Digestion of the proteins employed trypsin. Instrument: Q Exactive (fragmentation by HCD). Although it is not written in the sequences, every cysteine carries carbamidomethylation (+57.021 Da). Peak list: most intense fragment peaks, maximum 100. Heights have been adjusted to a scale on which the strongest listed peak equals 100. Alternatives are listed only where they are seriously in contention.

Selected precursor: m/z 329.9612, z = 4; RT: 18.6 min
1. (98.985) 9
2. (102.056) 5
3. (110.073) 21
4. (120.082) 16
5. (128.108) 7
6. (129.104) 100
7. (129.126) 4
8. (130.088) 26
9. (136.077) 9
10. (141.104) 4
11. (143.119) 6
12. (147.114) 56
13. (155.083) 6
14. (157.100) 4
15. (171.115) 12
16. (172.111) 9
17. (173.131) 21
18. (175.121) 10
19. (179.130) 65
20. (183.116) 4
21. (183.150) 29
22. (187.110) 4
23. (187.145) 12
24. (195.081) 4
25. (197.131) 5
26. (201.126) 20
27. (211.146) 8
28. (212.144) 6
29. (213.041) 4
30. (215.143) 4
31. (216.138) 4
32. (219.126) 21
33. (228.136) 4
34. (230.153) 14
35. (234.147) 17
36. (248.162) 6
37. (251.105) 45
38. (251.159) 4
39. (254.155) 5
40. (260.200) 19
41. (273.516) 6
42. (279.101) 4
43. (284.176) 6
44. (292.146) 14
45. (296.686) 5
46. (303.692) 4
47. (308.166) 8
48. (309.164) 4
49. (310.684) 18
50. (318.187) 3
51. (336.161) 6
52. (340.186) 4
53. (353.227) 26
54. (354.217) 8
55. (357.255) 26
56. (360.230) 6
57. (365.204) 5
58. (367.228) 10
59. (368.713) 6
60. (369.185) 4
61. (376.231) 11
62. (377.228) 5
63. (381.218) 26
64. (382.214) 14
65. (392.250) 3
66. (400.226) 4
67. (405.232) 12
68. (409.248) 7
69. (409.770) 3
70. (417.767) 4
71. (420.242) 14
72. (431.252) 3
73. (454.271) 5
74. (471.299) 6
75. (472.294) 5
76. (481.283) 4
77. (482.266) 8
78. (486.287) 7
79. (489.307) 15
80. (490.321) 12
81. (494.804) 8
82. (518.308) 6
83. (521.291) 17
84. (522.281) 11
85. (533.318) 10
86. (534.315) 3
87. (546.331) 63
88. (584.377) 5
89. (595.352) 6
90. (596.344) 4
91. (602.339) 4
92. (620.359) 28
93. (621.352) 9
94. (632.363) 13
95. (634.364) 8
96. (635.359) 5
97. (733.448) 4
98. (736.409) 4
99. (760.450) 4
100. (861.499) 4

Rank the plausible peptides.
- VTKPGHIINPIK 99%

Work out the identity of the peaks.
147.114	y1
260.200	y2
357.255	y3
179.130	y3++
471.299	y4
584.377	y5
417.767	y7++
494.804	y9++
201.126	b2
620.359	b6
310.684	b6++
733.448	b7
367.228	b7++
129.104	y1-H2O
130.088	y1-NH3
454.271	y4-NH3
486.287	y9-NH3++
183.116	b2-H2O
409.248	b4-NH3
173.131	a2
292.146	PGH internal
405.232	PGHI internal
420.242	KPGH internal
632.363	PGHIIN internal
110.073	immonium H

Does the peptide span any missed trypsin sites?
No missed sites.

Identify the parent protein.
U3 small nucleolar RNA-associated protein 14 homolog A (UTP14A, Q9BVJ6), residues 722 to 733.